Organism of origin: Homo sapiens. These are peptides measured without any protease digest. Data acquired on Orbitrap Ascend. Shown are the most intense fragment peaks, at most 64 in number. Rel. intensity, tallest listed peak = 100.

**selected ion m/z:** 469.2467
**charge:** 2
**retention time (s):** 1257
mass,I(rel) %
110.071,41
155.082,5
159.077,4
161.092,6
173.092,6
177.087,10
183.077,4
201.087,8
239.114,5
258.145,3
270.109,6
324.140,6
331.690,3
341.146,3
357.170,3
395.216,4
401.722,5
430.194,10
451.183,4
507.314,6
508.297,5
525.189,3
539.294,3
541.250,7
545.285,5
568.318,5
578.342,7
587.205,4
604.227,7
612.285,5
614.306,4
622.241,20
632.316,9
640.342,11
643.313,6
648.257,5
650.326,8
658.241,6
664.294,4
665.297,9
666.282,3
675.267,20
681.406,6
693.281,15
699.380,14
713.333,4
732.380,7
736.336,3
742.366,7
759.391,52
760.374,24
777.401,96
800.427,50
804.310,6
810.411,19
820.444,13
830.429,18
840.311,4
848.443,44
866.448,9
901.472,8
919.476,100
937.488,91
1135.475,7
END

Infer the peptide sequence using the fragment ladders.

The uncharged mass of the precursor at m/z 469.2467 (2+) is 936.479 Da.

The y series is read from the C-terminus and starts from water plus a proton (19.018):
y2 161.092: +142.074 = maybe A + A
y 430.194: +269.102 = an open gap
y 699.380: +269.186 = a gap that could be L/I + R
y 800.427: +101.047 = T
Subtracting the last y ion from MH+: 137.06 = H

b ions: N-terminus first, starting mass one proton (1.007):
b2 239.114: +238.107 = a gap that could be H + T
b3 395.216: +156.102 = R
b4 508.297: +113.081 = L/I
b 777.401: +269.104 = an open gap
b 848.443: +71.042 = A
Whole peptide (MH+, less water) minus the last b ion: 71.03 = A

These steps get as far as HTRL<269.104>AA, leaving the gaps open. L = Leu or Ile.

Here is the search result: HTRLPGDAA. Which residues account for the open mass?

The gap of 269.104 is PGD, calculated 269.101.
Its calculated mass is 936.478 Da, and the precursor gives 936.479.

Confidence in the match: 0.99
Peak labels: immonium H (110.071), int. PG (155.082), y2+ (161.092), b2+ (239.114), int. PGD (270.109), b6++ (331.690), int. PGDA (341.146), b3+ (395.216), y5+ (430.194), b4+ (508.297), y7+ (699.380), b7-H2O+ (759.391), b7-NH3+ (760.374), b7+ (777.401), y8+ (800.427), a8+ (820.444), b8-H2O+ (830.429), b8+ (848.443), p+ (937.488)